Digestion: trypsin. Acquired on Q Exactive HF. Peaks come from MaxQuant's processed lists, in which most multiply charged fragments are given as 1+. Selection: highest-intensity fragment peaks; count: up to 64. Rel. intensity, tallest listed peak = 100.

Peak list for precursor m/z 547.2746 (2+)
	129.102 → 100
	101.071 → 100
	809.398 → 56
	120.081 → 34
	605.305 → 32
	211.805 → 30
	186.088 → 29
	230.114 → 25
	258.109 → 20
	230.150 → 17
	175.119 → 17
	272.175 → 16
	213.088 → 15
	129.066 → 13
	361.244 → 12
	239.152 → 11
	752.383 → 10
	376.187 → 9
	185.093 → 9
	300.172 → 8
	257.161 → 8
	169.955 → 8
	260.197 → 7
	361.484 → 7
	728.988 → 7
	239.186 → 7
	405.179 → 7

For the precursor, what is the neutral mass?
It is 1092.535 Da, since (m/z − 1.00728) × 2 gives that value.

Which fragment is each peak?
y1	175.119
y5	605.305
y6	752.383
y7	809.398
b2	129.066
b3	186.088
a2	101.071
immonium F	120.081

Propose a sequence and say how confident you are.
1) GAGVGFPFGER	almost certain

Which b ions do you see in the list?
b2 and b3.